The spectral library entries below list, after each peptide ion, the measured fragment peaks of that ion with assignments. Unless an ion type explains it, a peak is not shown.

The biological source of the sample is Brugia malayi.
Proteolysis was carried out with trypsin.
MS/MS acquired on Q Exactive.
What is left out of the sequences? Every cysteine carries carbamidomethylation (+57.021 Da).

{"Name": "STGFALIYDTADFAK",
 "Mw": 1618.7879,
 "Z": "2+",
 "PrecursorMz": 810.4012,
 "productMz": [120.080,129.102,130.086,136.075,147.112,157.133,159.076,161.091,171.075,173.091,177.101,185.128,189.086,191.117,199.070,201.122,205.096,217.081,218.149,219.112,228.096,235.107,246.107,263.102,270.107,276.133,279.096,288.118,306.143,362.133,365.180,365.216,380.143,393.174,403.143,436.217,446.200,464.211,480.242,549.299,551.281,559.283,577.297,652.326,672.367,690.377,767.354,930.416,1043.498,1156.583,1227.620],
 "height": [100.00,16.75,8.37,22.62,16.70,5.90,6.19,18.30,34.20,6.98,22.27,6.94,17.46,7.50,6.70,5.63,21.13,8.21,19.10,7.17,41.09,10.57,9.66,5.83,8.20,18.49,9.90,13.79,7.75,5.10,16.80,17.69,6.34,9.78,6.83,6.52,16.16,13.90,13.79,5.43,10.75,11.44,11.29,13.02,5.25,8.37,18.04,68.26,55.42,31.08,22.83],
 "ann": ["Imm-F","y1-H2O+","y1-NH3+","Imm-Y","y1+","internal AL-CO","internal TG","a2+","b2-H2O+","internal TA","internal GF-CO","internal AL","b2+","internal FA-CO","internal DT-H2O","y2-NH3+","internal GF","internal DT","y2+","internal FA","b3-H2O+","internal DF-CO","b3+","internal DF","internal DTA-H2O","internal GFA","internal YD","internal DTA","internal TGF","internal YDT-H2O","a4+","y3+","internal YDT","b4+","internal DTAD","a5+","b5-H2O+","b5+","y4+","a6+","y5+","b6-H2O+","b6+","y6+","b7-H2O+","b7+","y7+","y8+","y9+","y10+","y11+"]}
Assignment confidence: firm